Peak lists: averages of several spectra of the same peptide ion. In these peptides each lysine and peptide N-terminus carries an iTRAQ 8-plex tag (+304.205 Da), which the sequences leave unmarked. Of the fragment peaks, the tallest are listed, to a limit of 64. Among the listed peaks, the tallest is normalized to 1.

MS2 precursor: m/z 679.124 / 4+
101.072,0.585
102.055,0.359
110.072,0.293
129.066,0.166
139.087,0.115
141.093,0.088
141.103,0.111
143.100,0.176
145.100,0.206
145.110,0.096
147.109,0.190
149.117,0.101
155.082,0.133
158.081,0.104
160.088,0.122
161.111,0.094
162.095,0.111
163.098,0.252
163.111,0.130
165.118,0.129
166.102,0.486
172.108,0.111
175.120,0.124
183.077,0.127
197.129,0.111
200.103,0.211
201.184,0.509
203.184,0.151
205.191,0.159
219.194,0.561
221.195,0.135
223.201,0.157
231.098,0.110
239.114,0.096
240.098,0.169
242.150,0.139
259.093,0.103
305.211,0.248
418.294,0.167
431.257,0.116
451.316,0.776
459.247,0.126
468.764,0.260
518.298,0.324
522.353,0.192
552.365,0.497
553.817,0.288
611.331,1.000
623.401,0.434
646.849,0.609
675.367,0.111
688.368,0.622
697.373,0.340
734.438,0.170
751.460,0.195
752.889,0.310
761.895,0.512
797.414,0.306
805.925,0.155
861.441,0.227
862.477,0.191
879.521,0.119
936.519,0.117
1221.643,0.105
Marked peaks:
ion	m/z
y1 +K	451.316
y2 +T	552.365
y3 +A	623.401
y4 +Q	751.460
y5 +Q	879.521
b5	936.519
b5++	468.764
b6++ +V	518.298
b7++ +A	553.817
b8 +D	1221.643
b8++	611.331
b9++ +A	646.849
b10++ +T	697.373
b11++ +E	761.895
b12++ +A	797.414
b13++ +Q	861.441
y4-NH3	734.438
y5-H2O++	431.257
b10-H2O++	688.368
b11-H2O++	752.889
int. AQ-CO	172.108
int. AQ	200.103
int. TE	231.098
int. QI	242.150
Q immonium	101.072
E immonium	102.055
intact tag	305.211
Call: RYTPNVADATEAQIQQATK
Probability: 99%
Modifications: only the fixed ones; Formula: C103[13C]14H193N33[15N]2O38; Explained intensity: 59%; Cleavages seen: 14 of 18; Protein match: Cytochrome bd-I ubiquinol oxidase subunit 1 (cydA, P0ABJ9); Location: 359-377; Protein's organism: Escherichia coli

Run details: Sample species: Escherichia coli. The experiment used HCD for fragmentation.